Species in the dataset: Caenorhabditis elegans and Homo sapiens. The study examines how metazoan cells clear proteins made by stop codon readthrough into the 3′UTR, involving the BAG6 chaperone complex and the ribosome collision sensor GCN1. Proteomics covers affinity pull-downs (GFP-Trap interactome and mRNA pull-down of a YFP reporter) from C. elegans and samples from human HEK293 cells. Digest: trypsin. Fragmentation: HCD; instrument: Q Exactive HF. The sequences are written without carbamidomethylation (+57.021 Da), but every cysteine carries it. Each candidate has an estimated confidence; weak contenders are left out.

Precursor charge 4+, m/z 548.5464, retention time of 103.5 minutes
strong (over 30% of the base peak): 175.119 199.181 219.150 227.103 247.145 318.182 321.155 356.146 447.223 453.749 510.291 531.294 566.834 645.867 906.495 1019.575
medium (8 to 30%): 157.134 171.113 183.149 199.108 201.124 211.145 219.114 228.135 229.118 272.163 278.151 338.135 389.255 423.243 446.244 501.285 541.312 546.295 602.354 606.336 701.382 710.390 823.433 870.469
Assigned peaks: {"AV internal": 171.113, "EP-CO internal": 199.108, "LS internal": 201.124, "FA internal": 219.114, "a(2)": 219.150, "EP internal": 227.103, "VE internal": 229.118, "b(2)": 247.145, "SAI internal": 272.163, "b(3)": 318.182, "EPE-H2O internal": 338.135, "EPE internal": 356.146, "FAVE internal": 447.223, "y(9)++": 453.749, "y(10)-H2O++": 501.285, "y(10)++": 510.291, "b(5)": 546.295, "y(11)++": 566.834, "y(12)++": 602.354, "y(6)": 606.336, "y(13)++": 645.867, "y(14)-H2O++": 701.382, "y(14)++": 710.390, "y(16)++": 823.433, "y(9)": 906.495, "y(10)": 1019.575}
Top candidate: VFAVEPEESAILSGRPAGPHK
How sure: 99%
Mods: none; Chemical formula: C98H155N27O30; Theoretical neutral mass: 2190.1433 Da; Intensity explained: 72%; Source protein: Cysteine synthase 1 (cysl-1, Q93244); Observed mass: 2190.156 Da; Order taken from the database: V1-F2, V4-E5, P6-E7, S13-R15, P16-K21